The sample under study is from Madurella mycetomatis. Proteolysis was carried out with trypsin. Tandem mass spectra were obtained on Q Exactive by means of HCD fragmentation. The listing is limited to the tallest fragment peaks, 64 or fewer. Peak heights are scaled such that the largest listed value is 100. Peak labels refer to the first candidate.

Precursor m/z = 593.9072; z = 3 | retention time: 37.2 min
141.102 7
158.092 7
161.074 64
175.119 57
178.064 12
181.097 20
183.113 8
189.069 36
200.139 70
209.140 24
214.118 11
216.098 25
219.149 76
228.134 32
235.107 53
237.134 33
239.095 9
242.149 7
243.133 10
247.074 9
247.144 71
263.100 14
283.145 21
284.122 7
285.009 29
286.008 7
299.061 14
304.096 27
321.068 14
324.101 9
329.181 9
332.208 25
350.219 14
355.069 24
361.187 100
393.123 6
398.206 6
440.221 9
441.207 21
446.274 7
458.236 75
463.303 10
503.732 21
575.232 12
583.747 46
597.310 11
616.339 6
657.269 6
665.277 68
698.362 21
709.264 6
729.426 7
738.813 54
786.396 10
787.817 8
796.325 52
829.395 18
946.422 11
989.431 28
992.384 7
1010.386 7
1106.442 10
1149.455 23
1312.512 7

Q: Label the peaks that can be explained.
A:
y1 +R: 175.119
y3 +GE: 361.187
y3++: 181.097
y4 +P: 458.236
y8++: 503.732
y9++ +C[+57.0215]: 583.747
y10++ +Y: 665.277
y11++ +F: 738.813
y12++ +D: 796.325
b2 +GM: 189.069
b3 +D: 304.096
y1-NH3: 158.092
y4-H2O: 440.221
y4-NH3: 441.207
y5-NH3: 597.310
y6-NH3: 698.362
y7-NH3: 829.395
y8-NH3: 989.431
y9-NH3: 1149.455
y9-NH3++: 575.232
y10-NH3: 1312.512
y12-NH3++: 787.817
a2: 161.074
int MD: 247.074
int PGE: 284.122
int C[+57.0215]C[+57.0215]: 321.068
int YC[+57.0215]: 324.101
int C[+57.0215]MT: 393.123

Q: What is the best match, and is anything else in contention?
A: GMDFYC[+57.0215]C[+57.0215]MTRPGER (confidence 99%)

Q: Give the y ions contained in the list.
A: y1, y3, y4, y8, y9, y10, y11 and y12.

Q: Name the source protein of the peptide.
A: 60S ribosomal protein L11 (MMYC01_202951, A0A175WAM1), residues 125 to 138.

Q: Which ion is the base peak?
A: The m/z 361.187 peak is y3, meaning the last 3 residues (GER), charge 1+.